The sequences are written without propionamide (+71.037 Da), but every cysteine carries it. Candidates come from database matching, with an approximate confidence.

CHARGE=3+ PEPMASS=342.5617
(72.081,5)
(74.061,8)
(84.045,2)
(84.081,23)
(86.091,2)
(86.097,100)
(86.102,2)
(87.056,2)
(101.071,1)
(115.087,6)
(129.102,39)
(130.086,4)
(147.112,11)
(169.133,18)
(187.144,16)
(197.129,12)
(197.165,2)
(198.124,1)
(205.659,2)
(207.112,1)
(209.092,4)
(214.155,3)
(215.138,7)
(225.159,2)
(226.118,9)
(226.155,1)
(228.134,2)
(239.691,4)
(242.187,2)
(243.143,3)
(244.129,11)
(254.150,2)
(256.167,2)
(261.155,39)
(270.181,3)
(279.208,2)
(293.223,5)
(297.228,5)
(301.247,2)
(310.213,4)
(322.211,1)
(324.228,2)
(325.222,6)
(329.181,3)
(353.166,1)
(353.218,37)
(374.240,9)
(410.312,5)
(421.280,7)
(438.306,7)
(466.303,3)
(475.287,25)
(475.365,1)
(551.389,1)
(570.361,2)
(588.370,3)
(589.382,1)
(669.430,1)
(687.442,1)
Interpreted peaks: 147.112 y1 +K, 74.061 y1++, 261.155 y2 +N, 374.240 y3 +I, 475.287 y4 +T, 588.370 y5 +I, 687.442 y6 +V, 242.187 b2 +IK, 438.306 b4 +PV, 551.389 b5 +I, 129.102 y1-H2O, 130.086 y1-NH3, 243.143 y2-H2O, 244.129 y2-NH3, 570.361 y5-H2O, 669.430 y6-H2O, 225.159 b2-NH3, 322.211 b3-NH3, 421.280 b4-NH3, 410.312 a4, 169.133 int PV-CO, 187.144 int IT-CO, 197.129 int PV, 215.138 int IT, 226.155 int KP, 228.134 int IN, 310.213 int PVI, 325.222 int KPV, 329.181 int TIN, 72.081 imm. V, 84.081 imm. K-NH3, 86.097 imm. L/I, 87.056 imm. N
Candidates:
- IKPVITINK (prob. 99%)
Chemical formula: C48H88N12O12; Calculated monoisotopic mass: 1024.6645 Da; Share of listed intensity explained: 78%; Bond coverage: 7 of 8; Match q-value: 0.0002; From protein: Tr-type G domain-containing protein (PANT1444_LOCUS1157, A0A7S0E0A0); Order not fixed by the main ion series: I1-K2

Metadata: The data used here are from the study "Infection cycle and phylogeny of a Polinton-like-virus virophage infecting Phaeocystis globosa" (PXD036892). Recorded for this sample: method: Q Exactive HF. Peptides were produced with trypsin as the protease. The technique used to fragment the peptides was HCD.